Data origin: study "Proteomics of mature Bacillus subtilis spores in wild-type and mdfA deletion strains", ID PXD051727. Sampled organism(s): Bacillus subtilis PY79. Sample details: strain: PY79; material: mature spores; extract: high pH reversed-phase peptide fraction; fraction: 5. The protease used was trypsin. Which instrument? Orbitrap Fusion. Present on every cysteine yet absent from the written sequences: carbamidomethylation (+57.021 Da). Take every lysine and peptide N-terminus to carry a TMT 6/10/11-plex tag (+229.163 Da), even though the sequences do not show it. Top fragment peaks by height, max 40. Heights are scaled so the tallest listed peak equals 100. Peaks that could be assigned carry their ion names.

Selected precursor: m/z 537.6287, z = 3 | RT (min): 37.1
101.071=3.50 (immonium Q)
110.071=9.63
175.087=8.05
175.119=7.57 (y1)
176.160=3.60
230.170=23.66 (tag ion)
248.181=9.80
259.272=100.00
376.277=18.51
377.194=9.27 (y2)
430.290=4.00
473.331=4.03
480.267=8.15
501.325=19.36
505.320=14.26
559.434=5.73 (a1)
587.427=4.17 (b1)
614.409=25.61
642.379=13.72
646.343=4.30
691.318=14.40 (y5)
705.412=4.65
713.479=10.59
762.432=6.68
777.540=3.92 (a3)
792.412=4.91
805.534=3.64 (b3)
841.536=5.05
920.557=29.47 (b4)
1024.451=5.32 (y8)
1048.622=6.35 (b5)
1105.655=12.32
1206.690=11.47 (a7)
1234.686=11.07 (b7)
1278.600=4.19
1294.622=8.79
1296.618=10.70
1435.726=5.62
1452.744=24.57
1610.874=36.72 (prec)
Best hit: KAFDQGEW(ox)R
ID confidence: 90%
Molecular formula: C67[13C]8H113N17[15N]2O20 | Calculated mass: 1609.8618 Da | Error: +1.5 ppm | Intensity explained: 34% | Source protein: Putative aldehyde dehydrogenase DhaS (dhaS, O34660) | Position in protein: 68-76 | Observed mass: 1609.864 Da | Residues the ladder does not order: A2-F3, G6-E7